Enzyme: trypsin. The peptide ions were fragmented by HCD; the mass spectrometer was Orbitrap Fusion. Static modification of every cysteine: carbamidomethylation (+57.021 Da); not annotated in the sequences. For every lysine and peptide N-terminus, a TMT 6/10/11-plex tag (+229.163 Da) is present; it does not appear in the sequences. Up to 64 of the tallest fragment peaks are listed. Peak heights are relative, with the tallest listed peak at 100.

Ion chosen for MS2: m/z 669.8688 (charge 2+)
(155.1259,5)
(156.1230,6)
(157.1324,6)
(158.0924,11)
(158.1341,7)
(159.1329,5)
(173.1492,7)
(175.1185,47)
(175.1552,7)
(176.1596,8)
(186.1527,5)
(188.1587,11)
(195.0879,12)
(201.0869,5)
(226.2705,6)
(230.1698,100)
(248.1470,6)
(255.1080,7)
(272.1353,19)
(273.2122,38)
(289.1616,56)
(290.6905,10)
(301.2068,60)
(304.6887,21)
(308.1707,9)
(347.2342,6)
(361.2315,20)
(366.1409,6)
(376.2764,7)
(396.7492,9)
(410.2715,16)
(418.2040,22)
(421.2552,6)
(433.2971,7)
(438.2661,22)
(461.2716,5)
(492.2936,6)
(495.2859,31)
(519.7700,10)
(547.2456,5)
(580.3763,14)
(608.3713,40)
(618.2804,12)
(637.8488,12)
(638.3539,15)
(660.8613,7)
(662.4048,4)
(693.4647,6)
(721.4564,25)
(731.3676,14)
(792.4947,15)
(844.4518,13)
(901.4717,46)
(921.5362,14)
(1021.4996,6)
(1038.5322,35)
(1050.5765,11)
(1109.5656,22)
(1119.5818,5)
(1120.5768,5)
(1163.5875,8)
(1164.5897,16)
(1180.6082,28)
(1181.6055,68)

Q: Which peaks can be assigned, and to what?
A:
230.17,whole tag
301.21,b1+
289.16,y2+
175.12,y1+
901.47,y8+
608.37,b4+
273.21,a1+
1038.53,y9+
495.29,b3+
721.46,b5+
438.27,b2+
418.20,y3+
361.23,b5++
272.14,y2-NH3+
410.27,a2+
792.49,b6+
731.37,y6+
580.38,a4+
921.54,b7+
844.45,y7+
618.28,y5+
195.09,int. HG
158.09,y1-NH3+
1050.58,b8+
519.77,y9++
308.17,int. HGL
396.75,b6++
660.86,precursor-H2O++
693.46,a5+
421.26,int. HGLL
1021.50,y9-NH3+
461.27,b7++
201.09,int. AE
547.25,y4+

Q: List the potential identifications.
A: AHGLLAEENR (prob. 0.99)

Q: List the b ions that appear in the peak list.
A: b1, b2, b3, b4, b5, b6, b7 and b8.